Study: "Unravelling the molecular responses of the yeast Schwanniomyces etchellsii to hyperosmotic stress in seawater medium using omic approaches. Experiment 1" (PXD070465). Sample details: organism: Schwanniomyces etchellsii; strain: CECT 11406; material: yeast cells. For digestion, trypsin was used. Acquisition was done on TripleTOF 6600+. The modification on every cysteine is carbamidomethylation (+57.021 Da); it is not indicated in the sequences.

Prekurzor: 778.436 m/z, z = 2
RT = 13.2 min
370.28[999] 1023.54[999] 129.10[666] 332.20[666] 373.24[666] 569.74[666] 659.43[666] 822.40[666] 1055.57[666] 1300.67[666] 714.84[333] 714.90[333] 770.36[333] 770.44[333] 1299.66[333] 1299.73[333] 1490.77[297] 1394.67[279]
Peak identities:
- y(3) +GQK, 332.20
- y(9), 1023.54
- y(11) +LY, 1299.66
- b(3) +KKL, 370.28
- y(1)-H2O, 129.10
Top hit: KKLYCVYVAVGQK
Conf.: 90%
PTMs: only the fixed ones; Chemical formula: C72H118N18O18S; Calculated monoisotopic mass: 1554.8592 Da; Explained intensity: 37%; Bonds covered: 4 of 12; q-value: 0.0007; Order not fixed by the main ion series: C5-V10, G11-K13